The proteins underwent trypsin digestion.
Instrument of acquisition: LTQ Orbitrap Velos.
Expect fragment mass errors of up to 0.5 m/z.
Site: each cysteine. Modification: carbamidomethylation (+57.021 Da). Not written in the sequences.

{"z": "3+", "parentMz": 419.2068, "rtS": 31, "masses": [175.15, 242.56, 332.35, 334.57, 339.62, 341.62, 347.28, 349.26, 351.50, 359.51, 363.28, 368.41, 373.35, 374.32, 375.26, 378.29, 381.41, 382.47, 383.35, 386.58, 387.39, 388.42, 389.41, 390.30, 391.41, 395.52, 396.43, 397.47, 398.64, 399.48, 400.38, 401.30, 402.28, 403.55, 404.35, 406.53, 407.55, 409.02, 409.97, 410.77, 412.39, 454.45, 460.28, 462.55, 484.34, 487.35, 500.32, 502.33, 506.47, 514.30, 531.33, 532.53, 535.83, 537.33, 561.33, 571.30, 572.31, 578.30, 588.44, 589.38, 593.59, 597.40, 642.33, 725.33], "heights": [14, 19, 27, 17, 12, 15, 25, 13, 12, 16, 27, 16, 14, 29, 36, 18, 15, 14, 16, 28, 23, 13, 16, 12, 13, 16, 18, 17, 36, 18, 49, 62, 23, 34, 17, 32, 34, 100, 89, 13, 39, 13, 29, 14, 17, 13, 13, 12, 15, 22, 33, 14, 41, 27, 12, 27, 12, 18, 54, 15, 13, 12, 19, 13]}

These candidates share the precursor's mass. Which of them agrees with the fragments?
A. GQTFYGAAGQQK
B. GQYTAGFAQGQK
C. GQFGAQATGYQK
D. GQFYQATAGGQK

(B)
Matching b and y ions: 6 for A, 11 for B, 6 for C and 6 for D.

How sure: 99%
What each peak is:
332.35 y3
339.62 y6++
349.26 b3
363.28 b7++
368.41 y7++
398.64 b8++
403.55 y8++
454.45 y9++
460.28 y4
531.33 y5
532.53 y5 iso1
535.83 y10++
578.30 b6
725.33 b7